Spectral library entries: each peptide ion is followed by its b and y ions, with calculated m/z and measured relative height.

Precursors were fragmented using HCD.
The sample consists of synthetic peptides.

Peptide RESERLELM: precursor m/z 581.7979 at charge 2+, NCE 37
<peaks>
150.058 438 "y1"
263.142 281 "y2"
286.151 108 "b2"
329.667 454 "b5^2+"
373.183 76 "b3"
386.209 81 "b6^2+"
450.730 999 "b7^2+"
502.226 292 "b4"
507.272 148 "b8^2+"
658.327 17 "b5"
661.370 196 "y5"
771.411 16 "b6"
790.413 48 "y6"
877.445 452 "y7"
900.453 30 "b7"
1006.487 349 "y8"
</peaks>

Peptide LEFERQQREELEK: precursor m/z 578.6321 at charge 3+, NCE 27
<peaks>
147.113 246 "y1"
243.134 84 "b2"
608.326 65 "y9^2+"
608.807 65 "b9^2+"
673.328 212 "b10^2+"
729.870 192 "b11^2+"
746.381 191 "y11^2+"
794.392 999 "b12^2+"
803.405 168 "b6"
810.902 108 "y12^2+"
</peaks>

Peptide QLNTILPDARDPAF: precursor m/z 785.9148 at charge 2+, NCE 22
<peaks>
166.086 13 "y1"
242.150 130 "b2"
334.176 67 "y3"
356.193 50 "b3"
396.188 8 "y7^2+"
444.714 8 "y8^2+"
449.203 20 "y4"
457.241 105 "b4"
501.256 13 "y9^2+"
570.325 218 "b5"
605.304 32 "y5"
619.330 7 "b11^2+"
667.857 12 "b12^2+"
676.341 118 "y6"
683.409 209 "b6"
703.375 86 "b13^2+"
721.886 6 "y13^2+"
791.368 23 "y7"
888.421 999 "y8"
895.488 11 "b8"
966.525 7 "b9"
1001.505 606 "y9"
1114.589 102 "y10"
1122.627 14 "b10"
1215.637 58 "y11"
1237.654 33 "b11"
1329.680 104 "y12"
</peaks>